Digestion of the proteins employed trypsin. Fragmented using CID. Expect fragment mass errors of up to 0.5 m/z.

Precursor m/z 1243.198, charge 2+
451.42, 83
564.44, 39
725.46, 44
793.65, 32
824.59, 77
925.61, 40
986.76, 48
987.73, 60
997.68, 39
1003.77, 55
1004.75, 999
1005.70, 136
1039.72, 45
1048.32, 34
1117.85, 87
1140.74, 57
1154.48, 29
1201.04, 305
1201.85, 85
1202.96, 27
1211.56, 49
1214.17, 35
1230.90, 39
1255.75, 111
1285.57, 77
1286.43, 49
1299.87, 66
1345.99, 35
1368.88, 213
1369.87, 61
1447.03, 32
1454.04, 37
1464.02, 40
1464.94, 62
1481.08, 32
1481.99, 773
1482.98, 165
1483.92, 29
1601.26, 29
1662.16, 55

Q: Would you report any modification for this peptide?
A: Yes, this peptide carries a TMTpro tag on the N-terminus and a TMTpro tag on K16.

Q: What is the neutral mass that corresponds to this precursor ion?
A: By the relation M = (m/z − 1.00728) × 2, M is 2484.381 Da.

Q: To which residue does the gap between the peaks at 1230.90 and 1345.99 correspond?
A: A residue mass of 115.03, that of aspartate (D), matches the observed gap of 115.09.

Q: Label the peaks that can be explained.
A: y1 +K(+304.21) 451.42, y2 +I 564.44, y4 +TQ 793.65, y6 +PN 1004.75, y7 +I 1117.85, y8 +L 1230.90, y9 +D 1345.99, y10 +T 1447.03, y12 +TN 1662.16, b3 +(+304.21)-YQE 725.46, b4 +V 824.59, b5 +T 925.61, b6 +N 1039.72, b7 +T 1140.74, b8 +D 1255.75, b9 +L 1368.88, b10 +I 1481.99, y6-H2O 986.76, y6-NH3 987.73, b10-H2O 1464.02, b10-NH3 1464.94, y6 M+1 1005.70, b9 M+1 1369.87, b10 M+1 1482.98

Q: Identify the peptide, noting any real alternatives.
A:
1. (+304.21)-YQEVTNTDLIPNTQIK(+304.21), 99%

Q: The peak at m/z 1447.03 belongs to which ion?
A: The peak at m/z 1447.03 is the ion y10, which here means the last 10 residues (TDLIPNTQIK), charge 1+.